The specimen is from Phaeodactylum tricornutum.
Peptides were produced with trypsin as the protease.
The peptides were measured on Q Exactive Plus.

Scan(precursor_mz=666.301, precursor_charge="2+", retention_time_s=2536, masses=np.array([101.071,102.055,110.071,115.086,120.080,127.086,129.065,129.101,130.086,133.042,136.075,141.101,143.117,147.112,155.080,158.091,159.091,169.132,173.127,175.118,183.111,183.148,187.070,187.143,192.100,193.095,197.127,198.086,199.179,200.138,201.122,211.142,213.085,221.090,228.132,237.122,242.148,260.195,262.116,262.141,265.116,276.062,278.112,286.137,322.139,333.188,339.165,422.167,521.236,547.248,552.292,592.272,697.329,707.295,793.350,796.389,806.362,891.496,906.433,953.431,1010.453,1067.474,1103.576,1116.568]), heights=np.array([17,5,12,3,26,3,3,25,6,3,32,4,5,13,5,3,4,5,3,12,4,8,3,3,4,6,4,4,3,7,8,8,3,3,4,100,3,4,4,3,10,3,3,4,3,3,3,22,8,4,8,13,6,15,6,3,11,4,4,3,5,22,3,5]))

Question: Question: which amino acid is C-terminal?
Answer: Lysine, symbol K.

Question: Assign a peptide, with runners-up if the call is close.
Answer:
#1 TYGGFVDAVC(+57.02)DK (99%)

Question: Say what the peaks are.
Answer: 237.122: a2; 136.075: imm Y; 120.080: imm F; 129.101: y1-H2O; 422.167: y3; 1067.474: y10; 707.295: y6; 147.112: y1; 592.272: y5; 806.362: y7; 265.116: b2; 521.236: y4; 193.095: internal-YG-CO; 793.350: b8-H2O; 130.086: y1-NH3; 1010.453: y9; 262.116: internal-GGF; 286.137: internal-VDA; 262.141: y2; 278.112: internal-YGG; 221.090: internal-YG; 322.139: b3; 953.431: y8; 187.070: internal-DA; 276.062: internal-C(+57.02)D; 133.042: imm C(cam)